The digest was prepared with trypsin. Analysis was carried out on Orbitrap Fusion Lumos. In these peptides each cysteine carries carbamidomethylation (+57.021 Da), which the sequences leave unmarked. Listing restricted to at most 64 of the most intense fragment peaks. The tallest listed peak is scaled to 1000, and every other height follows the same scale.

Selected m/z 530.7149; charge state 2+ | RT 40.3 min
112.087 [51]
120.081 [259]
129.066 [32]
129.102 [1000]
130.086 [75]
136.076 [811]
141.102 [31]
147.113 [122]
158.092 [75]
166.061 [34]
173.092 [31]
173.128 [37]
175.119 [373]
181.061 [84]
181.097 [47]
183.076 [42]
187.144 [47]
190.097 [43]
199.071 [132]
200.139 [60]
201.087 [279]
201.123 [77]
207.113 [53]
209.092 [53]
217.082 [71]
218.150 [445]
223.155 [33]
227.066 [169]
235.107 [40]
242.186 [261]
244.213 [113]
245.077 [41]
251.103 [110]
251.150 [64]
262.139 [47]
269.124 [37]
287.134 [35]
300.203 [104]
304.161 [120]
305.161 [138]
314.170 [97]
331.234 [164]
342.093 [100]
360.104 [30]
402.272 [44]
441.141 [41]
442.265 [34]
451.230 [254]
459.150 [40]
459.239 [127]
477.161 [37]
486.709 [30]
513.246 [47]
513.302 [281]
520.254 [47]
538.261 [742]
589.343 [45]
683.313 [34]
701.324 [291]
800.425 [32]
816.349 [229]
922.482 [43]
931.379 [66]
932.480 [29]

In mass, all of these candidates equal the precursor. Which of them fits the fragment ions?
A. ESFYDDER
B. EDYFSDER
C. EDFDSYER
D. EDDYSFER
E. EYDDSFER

D

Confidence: confident
Fragment ions: 112.087: immonium R-NH3, 120.081: immonium F, 136.076: immonium Y, 158.092: y1-NH3, 175.119: y1, 207.113: internal-SF-CO, 217.082: a2, 227.066: b2-H2O, 235.107: internal-SF, 245.077: b2, 251.103: internal-YS, 287.134: y2-NH3, 304.161: y2, 342.093: b3-H2O, 360.104: b3, 451.230: y3, 520.254: y4-H2O, 538.261: y4, 683.313: y5-H2O, 701.324: y5, 816.349: y6, 931.379: y7